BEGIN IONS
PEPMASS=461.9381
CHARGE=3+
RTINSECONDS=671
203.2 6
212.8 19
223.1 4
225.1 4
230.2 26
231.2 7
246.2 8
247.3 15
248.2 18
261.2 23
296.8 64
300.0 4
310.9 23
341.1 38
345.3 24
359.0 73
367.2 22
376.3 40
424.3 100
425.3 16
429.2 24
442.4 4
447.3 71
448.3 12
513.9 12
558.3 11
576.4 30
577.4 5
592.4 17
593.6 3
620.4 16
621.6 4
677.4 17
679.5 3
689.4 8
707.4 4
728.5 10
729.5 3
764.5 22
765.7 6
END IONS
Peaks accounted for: 376.3: y1, 447.3: y2, 576.4: y3, 677.4: y4, 764.5: y5, 367.2: b1, 424.3: b2, 212.8: b2^2, 261.2: b3^2, 620.4: b4, 310.9: b4^2, 707.4: b5, 558.3: y3-18, 689.4: b5-18, 345.3: b5-18^2, 425.3: b2 isotope, 448.3: y2 isotope, 577.4: y3 isotope, 621.6: b4 isotope
Proposed peptide: (tmt)-HGPVSTEAK(tmt) (firm, 99%)
Chemical formula: C55[13C]8H104N14[15N]2O18; Precursor mass error: +0.1 ppm; Explained intensity: 57%; Cleavages seen: 8 of 8; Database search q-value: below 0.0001; Precursor neutral mass: 1382.792 Da; Residues whose order the peaks leave open: none

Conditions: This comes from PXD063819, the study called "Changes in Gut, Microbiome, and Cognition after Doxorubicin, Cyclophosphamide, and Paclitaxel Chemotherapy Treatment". The specimen is from Mus musculus. The enzyme used for digestion was trypsin. Instrument of acquisition: Orbitrap Eclipse. Fragment tolerance: 0.5 m/z.